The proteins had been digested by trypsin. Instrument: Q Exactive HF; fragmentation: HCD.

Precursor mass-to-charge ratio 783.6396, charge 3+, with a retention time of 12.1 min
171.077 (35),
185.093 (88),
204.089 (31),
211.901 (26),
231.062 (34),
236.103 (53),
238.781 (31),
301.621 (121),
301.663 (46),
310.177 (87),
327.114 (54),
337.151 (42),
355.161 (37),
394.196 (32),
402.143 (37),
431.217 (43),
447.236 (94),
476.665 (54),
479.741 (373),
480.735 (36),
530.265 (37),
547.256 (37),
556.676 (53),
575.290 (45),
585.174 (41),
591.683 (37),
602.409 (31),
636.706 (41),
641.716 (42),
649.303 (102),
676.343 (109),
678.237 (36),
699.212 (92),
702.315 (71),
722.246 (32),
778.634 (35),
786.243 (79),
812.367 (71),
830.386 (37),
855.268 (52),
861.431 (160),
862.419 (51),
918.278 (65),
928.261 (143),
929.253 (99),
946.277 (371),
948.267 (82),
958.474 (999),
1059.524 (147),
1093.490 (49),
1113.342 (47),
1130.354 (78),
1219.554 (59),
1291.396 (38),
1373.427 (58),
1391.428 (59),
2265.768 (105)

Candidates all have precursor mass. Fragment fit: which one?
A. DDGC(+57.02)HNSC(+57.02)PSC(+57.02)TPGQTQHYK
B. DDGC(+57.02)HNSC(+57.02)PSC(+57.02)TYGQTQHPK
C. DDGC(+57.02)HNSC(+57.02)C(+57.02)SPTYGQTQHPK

Answer: A

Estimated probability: 99%
Identified fragments: 958.474 (y8), 479.741 (y8++), 946.277 (b8), 861.431 (y7), 1059.524 (y9), 928.261 (b8-H2O), 676.343 (y5), 649.303 (int PGQTQH), 929.253 (b8-NH3), 447.236 (y3), 699.212 (b6), 185.093 (int PS), 310.177 (y2), 786.243 (b7), 1130.354 (b10), 702.315 (y12++), 918.278 (a8), 1219.554 (y10), 1391.428 (b12), 1373.427 (b12-H2O), 556.676 (b10-H2O++), 1113.342 (b10-NH3), 575.290 (y4), 431.217 (y7++), 636.706 (b11-H2O++), 585.174 (b5), 530.265 (y9++), 231.062 (b2), 394.196 (y6-NH3++)